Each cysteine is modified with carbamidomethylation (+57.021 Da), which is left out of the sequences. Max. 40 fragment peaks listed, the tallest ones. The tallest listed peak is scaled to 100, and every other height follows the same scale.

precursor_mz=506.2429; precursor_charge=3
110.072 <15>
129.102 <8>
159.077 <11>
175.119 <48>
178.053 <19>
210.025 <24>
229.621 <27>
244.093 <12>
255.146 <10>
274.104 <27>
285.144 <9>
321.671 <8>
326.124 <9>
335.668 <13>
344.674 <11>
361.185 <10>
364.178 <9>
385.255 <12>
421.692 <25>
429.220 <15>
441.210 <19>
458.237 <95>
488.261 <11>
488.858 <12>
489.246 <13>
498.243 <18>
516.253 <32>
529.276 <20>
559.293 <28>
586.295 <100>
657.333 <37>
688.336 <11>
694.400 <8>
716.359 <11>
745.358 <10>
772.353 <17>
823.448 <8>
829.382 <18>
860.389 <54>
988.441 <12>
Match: RGGSASATGDAGAPADR [0.99]
Theoretical neutral mass: 1515.7026 Da
Precursor mass error: +2.8 ppm
Measured neutral mass: 1515.707 Da
Identified fragments: 175.119 is y1, 361.185 is y3, 458.237 is y4, 229.621 is y4++, 529.276 is y5, 586.295 is y6, 657.333 is y7, 772.353 is y8, 829.382 is y9, 429.220 is b5, 516.253 is b6, 688.336 is b8, 344.674 is b8++, 745.358 is b9, 860.389 is b10, 988.441 is b12, 441.210 is y4-NH3, 498.243 is b6-H2O, 285.144 is b7-H2O++, 335.668 is b8-H2O++, 364.178 is b9-H2O++, 421.692 is b10-H2O++, 488.261 is a6, 159.077 is int(SA), 244.093 is int(GDA), 274.104 is int(TGD)

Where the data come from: Proteins were subjected to digestion with trypsin. How were the spectra acquired? On Q Exactive, using HCD.